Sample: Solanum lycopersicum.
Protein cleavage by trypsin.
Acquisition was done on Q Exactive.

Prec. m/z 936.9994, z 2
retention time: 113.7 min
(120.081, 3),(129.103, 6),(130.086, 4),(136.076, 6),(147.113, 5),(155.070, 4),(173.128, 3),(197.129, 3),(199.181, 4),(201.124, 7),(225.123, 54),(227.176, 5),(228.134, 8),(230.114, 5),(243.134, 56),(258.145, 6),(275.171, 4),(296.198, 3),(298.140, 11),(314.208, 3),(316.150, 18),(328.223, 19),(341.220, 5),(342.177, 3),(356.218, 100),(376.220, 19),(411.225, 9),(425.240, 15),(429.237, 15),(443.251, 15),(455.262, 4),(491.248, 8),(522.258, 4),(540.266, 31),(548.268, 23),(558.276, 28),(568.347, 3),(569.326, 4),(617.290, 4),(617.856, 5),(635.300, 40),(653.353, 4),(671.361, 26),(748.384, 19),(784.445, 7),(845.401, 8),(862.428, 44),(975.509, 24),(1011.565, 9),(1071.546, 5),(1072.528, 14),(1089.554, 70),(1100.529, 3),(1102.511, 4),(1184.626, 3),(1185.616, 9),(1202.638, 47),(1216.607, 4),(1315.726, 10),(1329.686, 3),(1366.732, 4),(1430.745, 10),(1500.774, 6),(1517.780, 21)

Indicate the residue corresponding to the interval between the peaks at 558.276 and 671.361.
The spacing comes out at 113.085. That corresponds to leucine or isoleucine (L/I), residue mass 113.084.

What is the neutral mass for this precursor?
1871.984 Da, from (m/z − 1.00728) × 2.

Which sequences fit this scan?
1. (ac)-SLLSDLINLNLSGDTQK (0.99)

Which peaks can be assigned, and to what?
y1-H2O = 129.103, y1-NH3 = 130.086, y1 = 147.113, LS-CO internal = 173.128, LL-CO internal = 199.181, LS internal = 201.124, b2-H2O = 225.123, LL internal = 227.176, IN internal = 228.134, TQ internal = 230.114, b2 = 243.134, y2-NH3 = 258.145, y2 = 275.171, LLS-H2O internal = 296.198, LSD-H2O internal = 298.140, LLS internal = 314.208, LSD internal = 316.150, a3 = 328.223, LIN internal = 341.220, NLN internal = 342.177, b3 = 356.218, y3 = 376.220, b4-H2O = 425.240, LLSD internal = 429.237, b4 = 443.251, INLN internal = 455.262, y4 = 491.248, b5-H2O = 540.266, y5 = 548.268, b5 = 558.276, y6-H2O = 617.290, y6 = 635.300, b6-H2O = 653.353, b6 = 671.361, y7 = 748.384, b7 = 784.445, y8-NH3 = 845.401, y8 = 862.428, y9 = 975.509, b9 = 1011.565, y10-H2O = 1071.546, y10-NH3 = 1072.528, y10 = 1089.554, y11-H2O = 1184.626, y11-NH3 = 1185.616, y11 = 1202.638, y12 = 1315.726, y13 = 1430.745, y14 = 1517.780

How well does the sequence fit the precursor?
The m/z calculates to 936.9993, so the error is +0.1 ppm.

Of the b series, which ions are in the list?
b2, b3, b4, b5, b6, b7 and b9.

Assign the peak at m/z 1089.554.
The annotation at m/z 1089.554 is y10, which stands for the last 10 residues (NLNLSGDTQK), charge 1+.